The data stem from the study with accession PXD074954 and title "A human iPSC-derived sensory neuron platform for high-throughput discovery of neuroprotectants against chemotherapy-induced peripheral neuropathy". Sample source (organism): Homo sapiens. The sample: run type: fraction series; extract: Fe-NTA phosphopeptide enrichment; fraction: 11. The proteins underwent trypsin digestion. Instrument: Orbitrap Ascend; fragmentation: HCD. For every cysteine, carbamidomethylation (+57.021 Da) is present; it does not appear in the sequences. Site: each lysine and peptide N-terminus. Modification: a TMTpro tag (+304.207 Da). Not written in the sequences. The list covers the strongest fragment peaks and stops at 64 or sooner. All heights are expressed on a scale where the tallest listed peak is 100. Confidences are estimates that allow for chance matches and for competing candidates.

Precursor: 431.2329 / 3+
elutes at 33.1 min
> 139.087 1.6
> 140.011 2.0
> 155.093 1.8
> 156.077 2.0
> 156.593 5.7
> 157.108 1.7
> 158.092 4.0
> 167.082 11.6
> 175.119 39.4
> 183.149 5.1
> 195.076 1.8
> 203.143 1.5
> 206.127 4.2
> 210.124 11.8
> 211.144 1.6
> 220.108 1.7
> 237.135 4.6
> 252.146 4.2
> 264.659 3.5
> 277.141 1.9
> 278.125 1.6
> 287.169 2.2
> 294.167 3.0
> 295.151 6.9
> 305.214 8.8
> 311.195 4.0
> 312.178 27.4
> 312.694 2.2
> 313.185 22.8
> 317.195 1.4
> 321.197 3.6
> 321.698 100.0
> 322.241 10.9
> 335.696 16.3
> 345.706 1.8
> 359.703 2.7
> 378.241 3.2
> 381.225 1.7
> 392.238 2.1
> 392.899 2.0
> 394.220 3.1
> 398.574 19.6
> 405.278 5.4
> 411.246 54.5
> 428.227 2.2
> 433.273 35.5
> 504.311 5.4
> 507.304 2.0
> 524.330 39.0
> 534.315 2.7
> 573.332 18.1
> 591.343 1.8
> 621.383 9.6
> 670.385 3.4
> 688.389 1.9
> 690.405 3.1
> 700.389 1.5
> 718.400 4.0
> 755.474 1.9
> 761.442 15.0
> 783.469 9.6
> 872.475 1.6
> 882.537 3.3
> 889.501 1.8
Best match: QAS(+79.97)PLVHR (prob. 0.99)
Chemical formula: C47[13C]7H92N15[15N]2O17P | Explained intensity: 60% | Cleavages seen: 7 of 7 | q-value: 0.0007 | Source protein: Small conductance calcium-activated potassium channel protein 3 (KCNN3, Q9UGI6) | Protein positions: 157-164 | Residues the ladder does not order: none
Fragment matches:
ion	m/z
y1	175.119
y2	312.178
y2^2	156.593
y3	411.246
y3^2	206.127
y4	524.330
y5	621.383
y5^2	311.195
b1	433.273
b2	504.311
y1-H2O	157.108
y1-NH3	158.092
y2-H2O	294.167
y2-NH3	295.151
y3-NH3	394.220
y4-NH3	507.304
y6-H3PO4	690.405
y6-H3PO4^2	345.706
y7-H3PO4	761.442
y7-H3PO4^2	381.225
b3-H3PO4	573.332
b4-H3PO4	670.385
b5-H3PO4	783.469
b6-H3PO4	882.537
a1	405.278
prec-H3PO4^3	398.574
int(PL-CO)	183.149
int(PL)	211.144
int(VH)	237.135
cleaved tag	305.214